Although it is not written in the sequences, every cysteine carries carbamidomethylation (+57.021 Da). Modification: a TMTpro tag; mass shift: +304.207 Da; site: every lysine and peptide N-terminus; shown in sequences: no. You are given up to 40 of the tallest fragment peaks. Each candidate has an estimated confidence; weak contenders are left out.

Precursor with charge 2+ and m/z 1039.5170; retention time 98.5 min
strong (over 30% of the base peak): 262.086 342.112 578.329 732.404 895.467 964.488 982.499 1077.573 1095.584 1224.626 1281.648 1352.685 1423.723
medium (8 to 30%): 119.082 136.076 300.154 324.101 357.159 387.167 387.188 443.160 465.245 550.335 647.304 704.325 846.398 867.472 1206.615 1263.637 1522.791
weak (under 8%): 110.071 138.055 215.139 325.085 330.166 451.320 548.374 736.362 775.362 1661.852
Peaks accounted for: 136.076: imm(Y), 215.139: internal LT, 262.086: internal TC, 300.154: internal LEG, 324.101: y2-H2O, 330.166: internal SLE, 342.112: y2, 387.188: internal SLEG, 443.160: y3, 465.245: b1, 550.335: a2, 578.329: b2, 647.304: internal PGYSLE, 732.404: b4, 867.472: a5, 895.467: b5, 964.488: b6-H2O, 982.499: b6, 1077.573: b7-H2O, 1095.584: b7, 1206.615: b8-H2O, 1224.626: b8, 1263.637: b9-H2O, 1281.648: b9, 1352.685: b10, 1423.723: b11, 1522.791: b12
Candidate: CLPGYSLEGAAVLTCY
P(correct): 99%
Also possible: none
Elemental formula: C86[13C]7H145N19[15N]2O28S2 | Calculated monoisotopic mass: 2077.0185 Da | Mass error: +0.5 ppm | Share of listed intensity explained: 89% | Protein match: Seizure 6-like protein 2 (Sez6l2, A6I9J3) | Protein positions: 733-748 | Taxon: Rattus norvegicus | Specificity: one end was not made by the enzyme | Stretches of unproven order: P3-G4, C15-Y16

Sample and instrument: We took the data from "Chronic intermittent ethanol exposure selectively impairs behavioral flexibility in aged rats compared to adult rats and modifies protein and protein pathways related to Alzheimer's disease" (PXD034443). Organism(s): Rattus norvegicus. Recorded for this sample: material: hippocampus; time: aged (70 weeks old at start); tmt mix: ethanol gavage and water gavage rats; fraction: 4. The sample was digested using trypsin. Which instrument? Q Exactive HF.